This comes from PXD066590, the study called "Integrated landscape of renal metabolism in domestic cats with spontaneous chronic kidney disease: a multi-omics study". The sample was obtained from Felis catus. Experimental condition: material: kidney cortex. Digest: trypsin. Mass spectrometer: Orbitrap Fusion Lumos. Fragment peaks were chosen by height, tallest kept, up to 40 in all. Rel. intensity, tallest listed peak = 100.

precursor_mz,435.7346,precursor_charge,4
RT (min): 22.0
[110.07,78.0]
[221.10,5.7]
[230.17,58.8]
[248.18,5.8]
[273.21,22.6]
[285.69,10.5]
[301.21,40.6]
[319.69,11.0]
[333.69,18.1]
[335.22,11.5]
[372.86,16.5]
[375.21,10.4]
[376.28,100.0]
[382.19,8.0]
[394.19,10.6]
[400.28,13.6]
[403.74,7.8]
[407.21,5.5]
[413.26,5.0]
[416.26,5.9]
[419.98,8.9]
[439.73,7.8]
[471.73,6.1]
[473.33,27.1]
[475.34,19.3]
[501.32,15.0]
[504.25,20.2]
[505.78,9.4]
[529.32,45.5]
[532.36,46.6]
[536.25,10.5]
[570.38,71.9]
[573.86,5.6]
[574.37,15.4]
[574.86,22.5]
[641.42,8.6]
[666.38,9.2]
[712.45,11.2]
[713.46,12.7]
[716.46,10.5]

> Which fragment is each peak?
imm. H (110.07), whole tag (230.17), b4^2+ (333.69), y4^2+ (335.22), y1 (376.28), b2 (400.28), b5^2+ (407.21), b6^2+ (471.73), y2 (475.34), a3 (501.32), b3 (529.32), y3 (532.36), b7^2+ (536.25), b4 (666.38)

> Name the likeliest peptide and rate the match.
* [TMT6plex]-IGEHM[Oxidation]EEHGVK[TMT6plex] [99%]

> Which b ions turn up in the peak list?
b2, b3, b4, b5, b6 and b7.